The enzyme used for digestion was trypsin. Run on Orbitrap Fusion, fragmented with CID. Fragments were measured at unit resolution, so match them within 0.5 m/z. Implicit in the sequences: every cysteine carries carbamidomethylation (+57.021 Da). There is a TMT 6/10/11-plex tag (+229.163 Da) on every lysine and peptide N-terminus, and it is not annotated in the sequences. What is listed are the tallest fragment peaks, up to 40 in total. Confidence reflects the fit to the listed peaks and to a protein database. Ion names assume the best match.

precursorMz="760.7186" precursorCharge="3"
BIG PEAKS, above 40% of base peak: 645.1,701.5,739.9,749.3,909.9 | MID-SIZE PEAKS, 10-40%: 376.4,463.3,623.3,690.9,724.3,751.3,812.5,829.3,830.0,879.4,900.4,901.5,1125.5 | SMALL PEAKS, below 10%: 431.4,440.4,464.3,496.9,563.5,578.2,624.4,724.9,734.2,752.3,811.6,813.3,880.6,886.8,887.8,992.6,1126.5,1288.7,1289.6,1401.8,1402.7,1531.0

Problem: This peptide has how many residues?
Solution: The peptide has 15 residues.

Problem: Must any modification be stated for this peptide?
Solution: None to report.

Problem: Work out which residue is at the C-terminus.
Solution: Lysine, K.

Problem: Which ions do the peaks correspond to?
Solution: {"y2 +SK": 463.3, "y3 +C": 623.3, "y4 +Q": 751.3, "y5 +Q": 879.4, "y5^2": 440.4, "y6 +L": 992.6, "y6^2": 496.9, "y7^2 +Y": 578.2, "y9^2 +PQ": 690.9, "b6": 900.4, "b8 +PQ": 1125.5, "b8^2": 563.5, "b9 +Y": 1288.7, "b9^2": 645.1, "b10 +L": 1401.8, "b10^2": 701.5, "b12^2 +QQ": 829.3, "b13^2 +C": 909.9, "y4^2 or y1": 376.4, "y2 13C": 464.3, "y3 13C": 624.4, "y4 13C": 752.3, "b6 13C": 901.5, "b8 13C": 1126.5, "b10 13C": 1402.7}

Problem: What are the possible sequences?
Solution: TYGSFDPQYLQQCSK [0.99]

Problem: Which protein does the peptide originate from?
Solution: Dynein heavy chain 1 (PAPYR_1981, A0ABQ8UXC6), residues 3982 to 3996.

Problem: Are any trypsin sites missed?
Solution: Zero missed sites.

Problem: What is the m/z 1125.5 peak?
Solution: The peak at m/z 1125.5 is the ion b8, which here means the first 8 residues (TYGSFDPQ), charge 1+.

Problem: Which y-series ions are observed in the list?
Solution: y2, y3, y4, y5, y6, y7 and y9.